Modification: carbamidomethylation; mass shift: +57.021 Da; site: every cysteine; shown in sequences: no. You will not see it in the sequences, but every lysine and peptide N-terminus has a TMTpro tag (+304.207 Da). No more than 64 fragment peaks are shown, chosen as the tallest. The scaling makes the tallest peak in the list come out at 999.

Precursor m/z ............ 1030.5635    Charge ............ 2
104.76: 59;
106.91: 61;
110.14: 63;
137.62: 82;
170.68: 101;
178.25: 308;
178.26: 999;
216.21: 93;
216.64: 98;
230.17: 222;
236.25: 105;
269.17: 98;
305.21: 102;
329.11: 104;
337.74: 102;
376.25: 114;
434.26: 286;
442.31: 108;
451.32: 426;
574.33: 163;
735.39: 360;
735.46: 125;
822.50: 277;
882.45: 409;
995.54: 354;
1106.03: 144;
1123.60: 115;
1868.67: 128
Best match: EVSDFIQDSGQVK
Conf.: confident, 99%
Modified residues: only the fixed ones | Formula: C78[13C]14H148N18[15N]4O30 | Theoretical neutral mass: 2059.1083 Da | Precursor error: +2.0 ppm | Explained intensity: 42% | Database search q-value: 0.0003 | Protein match: Sperm-associated antigen 7 (Spag7, Q7TNE3) | Location: 55-67 | Taxon: Mus musculus | Stretches of unproven order: V2-D4, S9-V12
Peak labels: 451.32 is y1; 822.50 is y5; 434.26 is b1; 735.39 is b4; 882.45 is b5; 995.54 is b6; 1123.60 is b7; 305.21 is tag ion

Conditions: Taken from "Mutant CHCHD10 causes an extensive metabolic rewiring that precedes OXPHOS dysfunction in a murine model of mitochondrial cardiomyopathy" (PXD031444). Sample organism: Mus musculus. Enzymatic digestion was performed using trypsin. Instrument: Orbitrap Fusion Lumos (fragmentation by HCD).